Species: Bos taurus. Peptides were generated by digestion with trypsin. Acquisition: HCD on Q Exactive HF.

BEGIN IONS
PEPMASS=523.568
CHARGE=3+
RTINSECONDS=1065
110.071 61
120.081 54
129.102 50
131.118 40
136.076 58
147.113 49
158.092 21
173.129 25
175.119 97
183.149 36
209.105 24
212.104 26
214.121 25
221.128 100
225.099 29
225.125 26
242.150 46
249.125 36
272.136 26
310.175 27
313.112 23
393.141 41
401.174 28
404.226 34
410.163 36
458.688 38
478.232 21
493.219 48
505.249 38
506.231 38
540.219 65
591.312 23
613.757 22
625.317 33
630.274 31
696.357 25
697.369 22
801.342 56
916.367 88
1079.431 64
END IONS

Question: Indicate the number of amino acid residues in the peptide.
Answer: 13 amino acid residues.

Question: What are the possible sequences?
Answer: LQTFYDGNHSC(+57.02)AR
P(correct): 99%

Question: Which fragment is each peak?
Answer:
| m/z | ion |
|---|---|
| 110.07 | H immonium |
| 120.08 | F immonium |
| 136.08 | Y immonium |
| 158.09 | y1-NH3 |
| 175.12 | y1 |
| 221.13 | internal-TF-CO |
| 225.10 | internal-HS |
| 225.13 | b2-NH3 |
| 242.15 | b2 |
| 249.13 | internal-TF |
| 401.17 | y7²⁺ |
| 458.69 | y8²⁺ |
| 493.22 | y4 |
| 540.22 | y9²⁺ |
| 613.76 | y10²⁺ |
| 630.27 | y5 |
| 801.34 | y7 |
| 916.37 | y8 |
| 1079.43 | y9 |

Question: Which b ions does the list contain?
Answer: b2.

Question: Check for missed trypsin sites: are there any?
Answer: The peptide contains none.